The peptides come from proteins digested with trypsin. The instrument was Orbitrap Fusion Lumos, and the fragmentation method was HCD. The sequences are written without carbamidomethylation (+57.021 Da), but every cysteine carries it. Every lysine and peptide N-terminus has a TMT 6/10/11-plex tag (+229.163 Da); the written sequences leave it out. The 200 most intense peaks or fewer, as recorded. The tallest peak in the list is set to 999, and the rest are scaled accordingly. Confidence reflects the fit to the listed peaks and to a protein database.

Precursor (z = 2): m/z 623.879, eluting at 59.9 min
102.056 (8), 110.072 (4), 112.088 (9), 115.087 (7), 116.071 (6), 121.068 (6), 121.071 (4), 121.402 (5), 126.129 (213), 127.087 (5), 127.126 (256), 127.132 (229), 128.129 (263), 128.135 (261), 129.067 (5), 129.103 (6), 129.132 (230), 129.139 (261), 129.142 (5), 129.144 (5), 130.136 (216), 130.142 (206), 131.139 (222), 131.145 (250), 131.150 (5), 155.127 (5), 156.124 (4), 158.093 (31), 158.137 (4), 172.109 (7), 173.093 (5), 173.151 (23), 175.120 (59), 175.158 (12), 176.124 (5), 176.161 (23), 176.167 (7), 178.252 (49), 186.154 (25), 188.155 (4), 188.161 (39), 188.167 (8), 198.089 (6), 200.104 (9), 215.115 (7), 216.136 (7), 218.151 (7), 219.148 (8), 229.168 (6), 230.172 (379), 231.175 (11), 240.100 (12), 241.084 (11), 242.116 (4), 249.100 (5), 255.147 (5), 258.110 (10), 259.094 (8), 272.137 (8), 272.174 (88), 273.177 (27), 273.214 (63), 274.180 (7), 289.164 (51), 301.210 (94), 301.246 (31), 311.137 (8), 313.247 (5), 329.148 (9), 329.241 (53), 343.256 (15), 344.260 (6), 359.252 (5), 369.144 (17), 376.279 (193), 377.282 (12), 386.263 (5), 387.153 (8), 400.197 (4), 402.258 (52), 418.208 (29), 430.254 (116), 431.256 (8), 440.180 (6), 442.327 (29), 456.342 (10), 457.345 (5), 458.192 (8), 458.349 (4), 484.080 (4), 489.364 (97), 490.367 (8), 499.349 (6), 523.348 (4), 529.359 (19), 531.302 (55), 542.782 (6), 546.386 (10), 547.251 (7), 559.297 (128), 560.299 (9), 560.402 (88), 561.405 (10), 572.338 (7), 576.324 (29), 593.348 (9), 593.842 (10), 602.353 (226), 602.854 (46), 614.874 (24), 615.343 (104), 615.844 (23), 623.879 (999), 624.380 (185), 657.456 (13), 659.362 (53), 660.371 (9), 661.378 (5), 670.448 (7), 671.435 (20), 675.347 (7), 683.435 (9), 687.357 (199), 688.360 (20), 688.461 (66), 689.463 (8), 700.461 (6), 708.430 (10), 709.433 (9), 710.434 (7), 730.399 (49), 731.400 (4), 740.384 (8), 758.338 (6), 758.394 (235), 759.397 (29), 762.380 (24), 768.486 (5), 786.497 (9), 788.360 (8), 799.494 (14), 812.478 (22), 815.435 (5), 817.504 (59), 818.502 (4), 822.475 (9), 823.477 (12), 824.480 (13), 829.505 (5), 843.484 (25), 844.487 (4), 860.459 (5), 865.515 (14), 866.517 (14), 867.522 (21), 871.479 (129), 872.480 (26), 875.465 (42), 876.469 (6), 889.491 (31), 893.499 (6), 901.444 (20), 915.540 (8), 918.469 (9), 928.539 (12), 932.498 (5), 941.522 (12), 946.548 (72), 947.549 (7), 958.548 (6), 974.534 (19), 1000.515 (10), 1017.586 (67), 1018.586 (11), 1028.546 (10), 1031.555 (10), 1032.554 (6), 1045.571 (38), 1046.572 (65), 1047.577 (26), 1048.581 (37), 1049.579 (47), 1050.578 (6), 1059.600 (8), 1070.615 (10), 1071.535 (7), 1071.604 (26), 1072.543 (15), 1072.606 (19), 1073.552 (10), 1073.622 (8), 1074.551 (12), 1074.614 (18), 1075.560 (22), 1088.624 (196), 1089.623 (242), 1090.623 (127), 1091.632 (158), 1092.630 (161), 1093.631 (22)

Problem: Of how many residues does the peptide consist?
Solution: 7 residues long.

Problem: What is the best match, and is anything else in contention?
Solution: AEEQAIK, 0.99

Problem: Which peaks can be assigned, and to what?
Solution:
ion	m/z
y1	376.28
y2	489.36
y3	560.40
y4	688.46
y5	817.50
y6	946.55
b1	301.21
b2	430.25
b3	559.30
b4	687.36
b5	758.39
b6	871.48
y1-NH3	359.25
y4-H2O	670.45
y4-NH3	671.44
y5-H2O	799.49
y6-H2O	928.54
b5-H2O	740.38
a1	273.21
a2	402.26
a3	531.30
a4	659.36
a5	730.40
a6	843.48
precursor-H2O²⁺	614.87
precursor²⁺	623.88
int. EQA-H2O	311.14
int. EQA	329.15
int. EEQ-H2O	369.14
int. EEQ	387.15
int. EEQA	458.19
imm E	102.06
tag ion	230.17
tag reporter	126.13
tag reporter	127.13
tag reporter	127.13
tag reporter	128.13
tag reporter	128.14
tag reporter	129.13
tag reporter	129.14
tag reporter	129.14
tag reporter	129.14
tag reporter	130.14
tag reporter	130.14
tag reporter	131.14
tag reporter	131.15
tag reporter	131.15
tag ion+i	231.18
y1+i	377.28
b2+i	431.26
y2+i	490.37
b3+i	560.30
y3+i	561.41
precursor²⁺+i	624.38
a4+i	660.37
a4+2i	661.38
b4+i	688.36
y4+i	689.46
a5+i	731.40
b5+i	759.40
y5+i	818.50
a6+i	844.49
b6+i	872.48
y6+i	947.55

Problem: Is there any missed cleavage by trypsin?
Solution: Missed cleavages: none.

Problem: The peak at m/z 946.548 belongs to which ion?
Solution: m/z 946.548, ion y6, the last 6 residues (EEQAIK), charge 1+.